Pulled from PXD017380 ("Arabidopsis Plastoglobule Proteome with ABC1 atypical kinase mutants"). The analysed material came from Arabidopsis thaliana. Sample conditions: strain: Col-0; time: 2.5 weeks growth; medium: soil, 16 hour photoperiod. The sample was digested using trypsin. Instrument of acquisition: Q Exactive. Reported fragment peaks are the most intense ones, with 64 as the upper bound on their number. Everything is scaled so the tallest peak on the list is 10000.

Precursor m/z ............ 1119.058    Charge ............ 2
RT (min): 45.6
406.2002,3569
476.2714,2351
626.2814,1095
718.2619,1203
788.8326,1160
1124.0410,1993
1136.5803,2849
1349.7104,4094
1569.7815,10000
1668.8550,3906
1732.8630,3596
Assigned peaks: y4 = 476.27, y10 = 1136.58, y13 +GGV = 1349.71, y15 +GY = 1569.78, y16 +Y = 1732.86, b3 +IYE = 406.20, y16-CH4SO = 1668.86
Peptide candidates:
- IYEVYGYGGVSM[Oxidation]VVEVLTDK, probability 90%
Explained intensity: 85%
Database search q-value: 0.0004